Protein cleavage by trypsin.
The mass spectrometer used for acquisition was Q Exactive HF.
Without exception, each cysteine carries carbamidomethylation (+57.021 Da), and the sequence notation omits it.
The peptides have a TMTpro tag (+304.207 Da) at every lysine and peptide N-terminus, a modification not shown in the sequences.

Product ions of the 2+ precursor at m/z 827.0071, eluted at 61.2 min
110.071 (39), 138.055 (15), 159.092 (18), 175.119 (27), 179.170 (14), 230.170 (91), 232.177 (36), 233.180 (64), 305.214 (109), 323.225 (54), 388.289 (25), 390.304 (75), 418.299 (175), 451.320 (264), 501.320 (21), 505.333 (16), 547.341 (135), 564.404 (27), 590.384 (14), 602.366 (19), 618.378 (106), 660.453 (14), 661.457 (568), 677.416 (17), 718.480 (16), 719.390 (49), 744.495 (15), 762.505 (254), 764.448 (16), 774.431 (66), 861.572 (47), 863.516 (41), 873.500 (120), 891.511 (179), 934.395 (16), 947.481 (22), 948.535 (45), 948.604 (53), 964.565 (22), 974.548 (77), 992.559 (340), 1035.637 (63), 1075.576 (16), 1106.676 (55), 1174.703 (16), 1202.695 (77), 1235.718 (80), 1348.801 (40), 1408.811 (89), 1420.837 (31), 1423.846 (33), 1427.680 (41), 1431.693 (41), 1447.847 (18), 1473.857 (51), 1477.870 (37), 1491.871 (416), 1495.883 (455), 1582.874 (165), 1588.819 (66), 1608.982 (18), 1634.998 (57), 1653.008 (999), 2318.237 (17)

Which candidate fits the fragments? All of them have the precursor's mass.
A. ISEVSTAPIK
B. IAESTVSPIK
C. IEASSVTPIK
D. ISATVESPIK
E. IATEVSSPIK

Answer: C (IEASSVTPIK).

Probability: 99%
What each peak is: {"451.320": "y1", "564.404": "y2", "661.457": "y3", "762.505": "y4", "861.572": "y5", "948.604": "y6", "1035.637": "y7", "1106.676": "y8", "1235.718": "y9", "418.299": "b1", "547.341": "b2", "618.378": "b3", "891.511": "b6", "992.559": "b7", "1202.695": "b9", "744.495": "y4-H2O", "774.431": "b5-H2O", "873.500": "b6-H2O", "974.548": "b7-H2O", "390.304": "a1", "590.384": "a3", "863.516": "a6", "964.565": "a7", "1174.703": "a9", "1653.008": "p", "305.214": "cleaved tag"}